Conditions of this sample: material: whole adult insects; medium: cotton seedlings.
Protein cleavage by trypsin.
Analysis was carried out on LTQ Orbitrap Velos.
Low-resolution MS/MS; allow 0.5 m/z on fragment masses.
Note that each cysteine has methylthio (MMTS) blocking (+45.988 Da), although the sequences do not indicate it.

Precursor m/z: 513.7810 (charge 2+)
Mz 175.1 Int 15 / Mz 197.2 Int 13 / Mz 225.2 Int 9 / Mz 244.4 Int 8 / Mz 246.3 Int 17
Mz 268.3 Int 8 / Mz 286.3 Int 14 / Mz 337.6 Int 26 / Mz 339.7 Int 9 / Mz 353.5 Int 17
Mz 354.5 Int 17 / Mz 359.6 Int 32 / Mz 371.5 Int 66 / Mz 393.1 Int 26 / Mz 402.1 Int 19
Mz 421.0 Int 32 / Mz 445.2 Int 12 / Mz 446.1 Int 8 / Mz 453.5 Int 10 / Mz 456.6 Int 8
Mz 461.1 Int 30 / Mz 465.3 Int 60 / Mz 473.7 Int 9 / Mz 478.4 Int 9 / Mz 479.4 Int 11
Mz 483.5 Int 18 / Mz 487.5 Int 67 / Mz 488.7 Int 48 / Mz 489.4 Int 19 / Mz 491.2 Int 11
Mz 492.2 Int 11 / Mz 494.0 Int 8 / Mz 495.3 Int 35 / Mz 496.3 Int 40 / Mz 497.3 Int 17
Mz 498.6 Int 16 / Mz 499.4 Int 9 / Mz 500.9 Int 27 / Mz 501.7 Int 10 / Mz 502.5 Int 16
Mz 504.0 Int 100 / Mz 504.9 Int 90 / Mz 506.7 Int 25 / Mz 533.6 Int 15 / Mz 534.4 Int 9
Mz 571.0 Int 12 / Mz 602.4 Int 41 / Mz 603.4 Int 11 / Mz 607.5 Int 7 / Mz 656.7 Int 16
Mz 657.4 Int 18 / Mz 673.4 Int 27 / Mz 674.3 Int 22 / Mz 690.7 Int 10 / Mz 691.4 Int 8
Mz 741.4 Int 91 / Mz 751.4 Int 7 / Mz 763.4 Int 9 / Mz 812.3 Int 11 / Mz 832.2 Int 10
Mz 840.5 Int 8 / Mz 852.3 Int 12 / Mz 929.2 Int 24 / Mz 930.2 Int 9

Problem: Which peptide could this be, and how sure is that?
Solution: [Gln->pyro-Glu]-QIEADKLAR (prob. 0.99)

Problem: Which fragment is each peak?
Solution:
y1 175.1
a2 197.2
b2 225.2
y4++ 244.4
y2 246.3
y3 359.6
y4 487.5
y5 602.4
y5 isotope 603.4
y6 673.4
b7-H2O 763.4
b8 852.3